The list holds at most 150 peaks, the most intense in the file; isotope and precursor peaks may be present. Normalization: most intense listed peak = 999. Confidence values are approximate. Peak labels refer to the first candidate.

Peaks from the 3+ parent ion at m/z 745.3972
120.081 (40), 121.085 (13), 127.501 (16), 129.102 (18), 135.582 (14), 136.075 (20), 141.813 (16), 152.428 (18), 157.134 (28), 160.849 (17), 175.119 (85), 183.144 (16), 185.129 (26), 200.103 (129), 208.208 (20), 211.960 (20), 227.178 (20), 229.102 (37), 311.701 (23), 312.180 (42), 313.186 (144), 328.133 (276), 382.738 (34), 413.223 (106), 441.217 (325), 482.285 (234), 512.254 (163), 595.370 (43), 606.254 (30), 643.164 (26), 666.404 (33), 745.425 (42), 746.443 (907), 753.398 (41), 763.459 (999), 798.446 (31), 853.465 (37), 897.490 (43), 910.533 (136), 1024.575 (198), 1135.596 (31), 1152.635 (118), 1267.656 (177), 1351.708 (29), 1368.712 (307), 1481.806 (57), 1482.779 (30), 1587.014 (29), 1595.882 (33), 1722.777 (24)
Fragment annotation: 120.081 [imm. F]; 157.134 [IA-CO internal]; 175.119 [y1]; 185.129 [IA internal]; 200.103 [AQ internal]; 227.178 [LL internal]; 229.102 [a2]; 312.180 [y2]; 313.186 [LAQ internal]; 328.133 [b3]; 413.223 [a4]; 441.217 [b4]; 482.285 [y4]; 512.254 [b5]; 595.370 [y5]; 666.404 [y6]; 753.398 [b7]; 763.459 [y7]; 853.465 [y15-NH3++]; 897.490 [y16++]; 910.533 [y8]; 1024.575 [y9]; 1135.596 [y10-NH3]; 1152.635 [y10]; 1267.656 [y11]; 1368.712 [y12]
Candidates, best first:
1. C[Pyro-carbamidomethyl]IALAQLLTDQNFPAIGIHR (70%)
Observed mass: 2233.170 Da

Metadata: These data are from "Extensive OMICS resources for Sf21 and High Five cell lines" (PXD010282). The study covers Spodoptera frugiperda and Trichoplusia ni. Recorded for this sample: strain: High Five; material: cells; extract: tryptic peptides, high pH reversed-phase prefractionated; method: MaxQuant Andromeda peak list, HCD FTMS. Digested with trypsin. Fragment m/z values are singly charged equivalents where a charge could be assigned, and as recorded otherwise.